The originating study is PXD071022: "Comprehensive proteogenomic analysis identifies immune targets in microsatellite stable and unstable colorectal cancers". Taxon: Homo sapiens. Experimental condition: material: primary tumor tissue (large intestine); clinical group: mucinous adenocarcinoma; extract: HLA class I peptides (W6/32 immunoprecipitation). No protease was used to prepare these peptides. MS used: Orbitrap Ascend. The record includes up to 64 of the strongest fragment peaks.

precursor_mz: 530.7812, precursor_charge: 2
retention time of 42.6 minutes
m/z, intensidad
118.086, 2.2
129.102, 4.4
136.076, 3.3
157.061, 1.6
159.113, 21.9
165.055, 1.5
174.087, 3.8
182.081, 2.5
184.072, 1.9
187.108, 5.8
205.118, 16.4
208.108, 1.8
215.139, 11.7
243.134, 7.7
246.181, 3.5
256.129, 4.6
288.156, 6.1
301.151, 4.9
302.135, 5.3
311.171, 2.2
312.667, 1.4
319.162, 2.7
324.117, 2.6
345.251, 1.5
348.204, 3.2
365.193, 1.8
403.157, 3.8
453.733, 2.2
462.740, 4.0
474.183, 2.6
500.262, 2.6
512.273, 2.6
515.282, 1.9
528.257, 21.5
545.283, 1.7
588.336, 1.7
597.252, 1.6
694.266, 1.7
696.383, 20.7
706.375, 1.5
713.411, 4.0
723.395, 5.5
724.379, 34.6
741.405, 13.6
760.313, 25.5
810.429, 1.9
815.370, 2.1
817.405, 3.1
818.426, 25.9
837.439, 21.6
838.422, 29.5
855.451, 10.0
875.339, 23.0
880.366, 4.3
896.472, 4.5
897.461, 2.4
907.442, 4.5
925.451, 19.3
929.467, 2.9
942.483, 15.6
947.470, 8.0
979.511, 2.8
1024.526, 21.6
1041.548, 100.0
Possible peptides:
#1 IETENEVKV, probability 0.80
#2 LETEDNIKV, probability 0.05
Neutral mass: 1059.548 Da
Peaks accounted for for the leading candidate: [(118.086, "y1"), (215.139, "a2"), (243.134, "b2"), (246.181, "y2"), (345.251, "y3"), (588.336, "y5"), (818.426, "y7"), (929.467, "y8-18"), (947.470, "y8")]
Probably co-isolated: QPRYPVNSV (2+, m/z 530.28): y2 205.118, y3 319.162, y5 515.282, b4 545.283, b6 741.405, b7 855.451, b8 942.483